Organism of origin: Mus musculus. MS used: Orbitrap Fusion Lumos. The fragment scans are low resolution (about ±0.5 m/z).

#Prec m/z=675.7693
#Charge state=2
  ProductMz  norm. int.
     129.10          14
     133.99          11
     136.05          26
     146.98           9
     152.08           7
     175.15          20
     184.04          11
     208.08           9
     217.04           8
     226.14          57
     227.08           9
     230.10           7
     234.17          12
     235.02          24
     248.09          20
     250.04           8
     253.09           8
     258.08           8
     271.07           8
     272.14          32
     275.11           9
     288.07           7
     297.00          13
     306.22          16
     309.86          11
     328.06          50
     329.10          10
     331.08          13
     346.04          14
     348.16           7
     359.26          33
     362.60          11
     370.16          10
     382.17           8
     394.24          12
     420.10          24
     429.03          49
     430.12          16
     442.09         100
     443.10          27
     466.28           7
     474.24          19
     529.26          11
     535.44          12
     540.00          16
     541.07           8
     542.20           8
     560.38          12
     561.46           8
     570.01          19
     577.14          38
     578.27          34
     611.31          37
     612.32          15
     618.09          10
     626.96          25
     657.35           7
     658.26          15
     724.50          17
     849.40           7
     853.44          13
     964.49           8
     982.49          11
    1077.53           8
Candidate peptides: {"GGS[+79.9663]SEELHDSPR": "likely", "GGSS[+79.9663]EELHDSPR": "unlikely"}
The site of the modification is ambiguous.
Measured neutral mass: 1349.524 Da
Fragment assignments for the leading candidate:
* 175.15 = y1
* 184.04 = b3-H3PO4
* 271.07 = b4-H3PO4
* 272.14 = y2
* 359.26 = y3
* 474.24 = y4
* 529.26 = b6-H3PO4
* 535.44 = y9²⁺
* 570.01 = y10-H3PO4²⁺
* 611.31 = y5
* 612.32 = y5 M+1
* 626.96 = precursor-H3PO4²⁺
* 724.50 = y6
* 849.40 = a8
* 853.44 = y7
* 964.49 = y8-H2O
* 982.49 = y8